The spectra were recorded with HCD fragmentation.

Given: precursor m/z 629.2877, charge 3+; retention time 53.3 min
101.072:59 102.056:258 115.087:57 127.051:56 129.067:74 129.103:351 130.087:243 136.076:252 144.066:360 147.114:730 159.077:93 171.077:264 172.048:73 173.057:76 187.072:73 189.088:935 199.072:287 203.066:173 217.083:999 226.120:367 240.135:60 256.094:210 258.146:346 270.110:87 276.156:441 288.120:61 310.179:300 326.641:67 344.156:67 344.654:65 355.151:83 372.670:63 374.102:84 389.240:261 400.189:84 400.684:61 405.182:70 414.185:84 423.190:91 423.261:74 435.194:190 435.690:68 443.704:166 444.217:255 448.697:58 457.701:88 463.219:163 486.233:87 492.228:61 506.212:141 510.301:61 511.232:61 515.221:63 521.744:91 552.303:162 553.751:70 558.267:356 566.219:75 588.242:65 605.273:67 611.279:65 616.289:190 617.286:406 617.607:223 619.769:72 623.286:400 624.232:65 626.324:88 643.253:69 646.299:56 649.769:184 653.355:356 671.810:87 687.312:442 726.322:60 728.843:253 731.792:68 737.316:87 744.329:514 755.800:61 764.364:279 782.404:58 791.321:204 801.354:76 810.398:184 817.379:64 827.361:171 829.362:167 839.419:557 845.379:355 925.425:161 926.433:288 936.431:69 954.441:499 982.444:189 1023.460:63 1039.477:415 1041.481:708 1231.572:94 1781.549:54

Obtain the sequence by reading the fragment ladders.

The neutral mass calculated from the precursor m/z 629.2877 and charge 3+ is 1884.841 Da.

y ladder from the C-terminus, baseline water + proton = 19.018:
y1 147.114: +128.096 = K
y2 276.156: +129.042 = E
y3 389.240: +113.084 = L/I
y4 552.303: +163.063 = Y
y5 653.355: +101.052 = T
y6 782.404: +129.049 = E
y7 839.419: +57.015 = G
y8 954.441: +115.022 = D
y9 1041.481: +87.040 = S
Interval from the last y ion to the full peptide (MH+): 844.37 = a gap that this step does not resolve

The b-ion series, read from the N-terminus, with a start of 1.007 (one proton):
b ion 444.217: +443.210 = a gap that this step does not resolve
b ion 558.267: +114.050 = N
b ion 687.312: +129.045 = E
b ion 744.329: +57.017 = G
b ion 845.379: +101.050 = T

That gives [gap 443.210]NEGTSDGETYLEK; these steps do not settle the rest. Each L may be isoleucine.

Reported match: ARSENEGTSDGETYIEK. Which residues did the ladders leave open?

443.210 = ARSE (calculated 443.213)
Peptide mass: 1884.834 Da (calculated).

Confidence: 99%
Marked peaks:
  217.08 internal-SE
  189.09 internal-TS
  147.11 y1
  1041.48 y9
  839.42 y7
  744.33 b7
  954.44 y8
  687.31 b6
  276.16 y2
  623.29 precursor-H2O 3+
  653.36 y5
  558.27 b5
  845.38 b8
  129.10 y1-H2O
  258.15 y2-H2O
  199.07 internal-SE-H2O
  171.08 internal-TS-H2O
  389.24 y3
  102.06 imm E
  444.22 b4
  136.08 imm Y
  130.09 y1-NH3
  203.07 internal-SD
  827.36 b8-H2O
  552.30 y4
  159.08 internal-GT
  423.19 b8 2+
  457.70 b9-H2O 2+
  270.11 internal-EGT-H2O
  414.19 b8-H2O 2+
  173.06 internal-DG
  187.07 internal-EG
  936.43 y8-H2O
  344.16 b6 2+
  817.38 a8
  1023.46 y9-H2O
  515.22 b10-H2O 2+
  372.67 b7 2+
  288.12 internal-EGT
  726.32 b7-H2O
  782.40 y6